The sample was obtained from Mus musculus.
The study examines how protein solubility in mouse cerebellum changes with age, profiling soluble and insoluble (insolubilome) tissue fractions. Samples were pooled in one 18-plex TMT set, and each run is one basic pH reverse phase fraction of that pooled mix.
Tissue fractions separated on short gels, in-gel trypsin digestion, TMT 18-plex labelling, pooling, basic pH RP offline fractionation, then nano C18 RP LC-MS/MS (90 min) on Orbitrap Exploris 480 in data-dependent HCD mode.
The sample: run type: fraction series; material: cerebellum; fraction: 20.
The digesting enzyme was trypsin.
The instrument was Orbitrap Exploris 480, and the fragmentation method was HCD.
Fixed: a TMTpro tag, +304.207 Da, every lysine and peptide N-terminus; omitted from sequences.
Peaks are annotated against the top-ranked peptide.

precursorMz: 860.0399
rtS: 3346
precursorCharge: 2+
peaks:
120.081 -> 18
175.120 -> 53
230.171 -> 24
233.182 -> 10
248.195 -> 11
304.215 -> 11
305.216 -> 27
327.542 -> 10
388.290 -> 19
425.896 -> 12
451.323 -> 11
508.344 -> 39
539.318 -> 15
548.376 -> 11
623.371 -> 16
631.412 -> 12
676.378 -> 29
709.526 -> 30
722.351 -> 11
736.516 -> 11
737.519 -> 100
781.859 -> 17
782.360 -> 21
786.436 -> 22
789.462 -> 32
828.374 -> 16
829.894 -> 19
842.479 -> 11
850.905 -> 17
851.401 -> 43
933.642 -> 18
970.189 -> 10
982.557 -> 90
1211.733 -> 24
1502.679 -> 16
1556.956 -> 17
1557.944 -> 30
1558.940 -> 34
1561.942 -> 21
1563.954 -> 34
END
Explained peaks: 451.323 = y1 +K, 508.344 = y2 +G, 623.371 = y3 +D, 786.436 = y4 +Y, 982.557 = y6 +PV, 737.519 = b1 +K, 933.642 = b3 +PV, 1211.733 = b5 +YD, 709.526 = a1, 305.216 = whole tag
Best match: KPVYDGK (confidence 95%)
Chemical formula: C61[13C]21H134N12[15N]6O20
Calculated monoisotopic mass: 1718.0548 Da
Explained intensity: 39%
Bonds covered: 5 of 6
From protein: Protein argonaute-1 (Ago1, Q8CJG1)
Protein positions: 89-95
Protein's organism: Mus musculus